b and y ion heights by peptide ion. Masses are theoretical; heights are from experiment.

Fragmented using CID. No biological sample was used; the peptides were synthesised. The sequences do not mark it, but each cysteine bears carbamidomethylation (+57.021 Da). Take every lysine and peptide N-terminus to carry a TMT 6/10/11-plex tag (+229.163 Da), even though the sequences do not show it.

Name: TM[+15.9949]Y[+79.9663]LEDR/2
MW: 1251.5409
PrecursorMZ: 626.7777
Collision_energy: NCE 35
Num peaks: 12
175.119 30 y1
290.146 999 y2
331.218 80 b1
419.188 30 y3
478.253 40 b2
532.273 140 y4
721.283 80 b3
775.302 50 y5
834.367 120 b4
922.338 60 y6
963.410 789 b5
1078.437 639 b6

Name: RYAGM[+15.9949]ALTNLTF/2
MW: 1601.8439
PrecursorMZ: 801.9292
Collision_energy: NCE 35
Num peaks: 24
267.134 67 y2
380.218 11 y3
386.271 55 b1
448.237 22 b6++
494.261 11 y4
504.779 89 b7++
549.335 44 b2
555.302 122 b8++
595.309 44 y5
612.324 755 b9++
620.372 89 b3
668.866 833 b10++
677.393 33 b4
708.393 11 y6
719.390 999 b11++
779.430 78 y7
824.429 44 b5
895.466 55 b6
983.487 11 y9
1008.550 200 b7
1109.598 122 b8
1217.587 11 y11
1223.640 100 b9
1336.724 111 b10

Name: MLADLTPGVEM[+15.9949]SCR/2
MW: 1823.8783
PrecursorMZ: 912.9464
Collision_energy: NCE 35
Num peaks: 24
361.211 140 b1
422.182 20 y3
474.295 170 b2
545.332 130 b3
569.217 50 y4
640.784 10 y11++
660.359 999 b4
676.303 150 y12++
698.260 30 y5
773.443 300 b5
854.349 30 y7
874.491 599 b6
951.402 410 y8
971.543 20 b7
1028.565 30 b8
1052.450 140 y9
1127.633 70 b9
1165.534 460 y10
1256.676 120 b10
1280.561 90 y11
1351.598 90 y12
1403.711 20 b11
1464.682 70 y13
1650.774 10 b13

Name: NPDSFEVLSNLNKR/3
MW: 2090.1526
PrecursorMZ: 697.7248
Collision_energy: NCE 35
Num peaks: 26
323.714 21 y3++
344.213 258 b1
380.256 32 y4++
437.277 21 y5++
480.793 43 y6++
532.377 11 y2
537.335 64 y7++
556.293 322 b3
586.869 301 y8++
643.325 107 b4
646.420 75 y3
759.504 32 y4
768.441 741 y11++
790.393 64 b5
825.954 64 y12++
873.547 75 y5
874.481 999 y13++
919.436 247 b6
959.028 322 b13++
960.579 269 y6
1018.504 161 b7
1073.663 32 y7
1131.588 32 b8
1172.731 43 y8
1218.620 11 b9
1332.663 11 b10

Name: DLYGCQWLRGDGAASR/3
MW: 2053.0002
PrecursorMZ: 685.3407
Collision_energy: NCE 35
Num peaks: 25
345.197 140 b1
451.744 10 y9++
458.281 90 b2
461.247 480 y5
544.783 20 y10++
576.274 60 y6
608.813 20 y11++
621.345 110 b3
633.295 170 y7
678.366 40 b4
711.364 90 b9++
717.339 70 y13++
739.874 30 b10++
789.396 30 y8
797.388 999 b11++
798.870 220 y14++
825.898 110 b12++
838.397 80 b5
855.412 420 y15++
861.417 300 b13++
896.936 250 b14++
940.452 220 b15++
966.455 130 b6
1152.535 30 b7
1265.619 10 b8

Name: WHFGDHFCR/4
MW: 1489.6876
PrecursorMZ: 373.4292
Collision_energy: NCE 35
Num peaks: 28
175.119 60 y1
241.613 370 y3++
245.439 10 y5+++
264.447 60 y6+++
277.158 490 b2++
310.142 310 y4++
313.469 130 y7+++
335.150 450 y2
337.166 529 b6+++
350.692 120 b3++
359.156 120 y8+++
367.656 40 y5++
379.203 30 b4++
386.189 20 b7+++
396.166 549 y6++
416.250 40 b1
436.716 470 b5++
439.533 50 b8+++
469.701 999 y7++
482.218 659 y3
505.246 470 b6++
538.230 30 y8++
553.308 310 b2
578.780 10 b7++
619.277 40 y4
700.377 10 b3
791.325 10 y6
872.425 40 b5

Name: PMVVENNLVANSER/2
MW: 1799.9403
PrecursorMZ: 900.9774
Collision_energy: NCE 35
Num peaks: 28
304.162 20 y2
327.223 20 b1
391.194 30 y3
458.263 629 b2
505.237 100 y4
508.760 10 y9++
557.332 779 b3
573.281 10 y10++
576.274 240 y5
622.815 10 y11++
656.400 579 b4
672.349 40 y12++
675.342 200 y6
737.870 10 y13++
785.443 589 b5
788.426 120 y7
1013.529 330 b7
1016.512 649 y9
1126.613 450 b8
1145.555 699 y10
1225.681 559 b9
1244.623 999 y11
1296.718 240 b10
1343.691 350 y12
1410.761 90 b11
1474.732 140 y13
1497.793 30 b12
1626.836 270 b13

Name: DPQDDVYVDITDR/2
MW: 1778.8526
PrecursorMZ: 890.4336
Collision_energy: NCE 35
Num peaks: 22
290.146 10 y2
345.197 629 b1
391.194 30 y3
442.250 20 b2
504.278 669 y4
570.308 60 b3
619.305 90 y5
685.335 839 b4
718.373 110 y6
800.362 789 b5
899.431 160 b6
980.505 659 y8
1062.494 190 b7
1095.532 779 y9
1161.562 150 b8
1210.559 90 y10
1276.589 719 b9
1338.617 10 y11
1389.674 60 b10
1435.670 999 y12
1490.721 10 b11
1605.748 250 b12